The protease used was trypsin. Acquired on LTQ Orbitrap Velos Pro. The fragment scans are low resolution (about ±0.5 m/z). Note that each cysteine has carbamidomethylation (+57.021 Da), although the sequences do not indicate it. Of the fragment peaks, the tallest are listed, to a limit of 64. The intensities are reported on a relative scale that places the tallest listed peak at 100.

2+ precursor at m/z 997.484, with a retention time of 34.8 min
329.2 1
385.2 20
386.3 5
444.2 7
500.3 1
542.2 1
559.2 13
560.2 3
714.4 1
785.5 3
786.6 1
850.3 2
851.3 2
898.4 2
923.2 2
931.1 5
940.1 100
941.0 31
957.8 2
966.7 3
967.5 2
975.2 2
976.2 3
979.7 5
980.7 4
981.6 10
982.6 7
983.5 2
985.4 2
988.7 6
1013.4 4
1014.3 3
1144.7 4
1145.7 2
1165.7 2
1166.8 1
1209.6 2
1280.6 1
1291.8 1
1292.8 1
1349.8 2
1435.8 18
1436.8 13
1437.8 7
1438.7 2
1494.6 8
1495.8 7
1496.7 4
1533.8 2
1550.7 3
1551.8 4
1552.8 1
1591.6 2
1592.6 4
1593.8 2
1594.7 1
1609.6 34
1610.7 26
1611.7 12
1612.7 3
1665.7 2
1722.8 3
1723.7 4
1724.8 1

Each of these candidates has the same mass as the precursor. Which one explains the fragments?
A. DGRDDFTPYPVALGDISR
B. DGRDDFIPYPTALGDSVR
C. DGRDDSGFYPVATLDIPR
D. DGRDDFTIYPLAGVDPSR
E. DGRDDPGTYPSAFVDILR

C
b and y ions matched: 7 for A, 7 for B, 21 for C, 8 for D and 8 for E.

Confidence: 0.99
Fragment ions: 940.1 [y17^2]; 1609.6 [b15]; 1610.7 [b15 13C]; 385.2 [y3]; 1435.8 [y13]; 559.2 [b5]; 1436.8 [y13 13C]; 981.6 [y9]; 1494.6 [b14]; 444.2 [b4]; 1495.8 [b14 13C]; 982.6 [y9 13C]; 988.7 [prec-H2O^2]; 386.3 [y3 13C]; 931.1 [y17-H2O^2]; 1144.7 [y10]; 1592.6 [b15-NH3]; 1013.4 [b9]; 1723.7 [b16 13C]; 1722.8 [b16]; 1550.7 [y14]; 560.2 [b5 13C]; 785.5 [y7]; 1014.3 [b9 13C]; 850.3 [b8]; 1591.6 [b15-H2O]; 1593.8 [b15-NH3 13C]; 1145.7 [y10 13C]; 851.3 [b8 13C]; 500.3 [y4]; 786.6 [y7 13C]; 1280.6 [b12]; 714.4 [y6]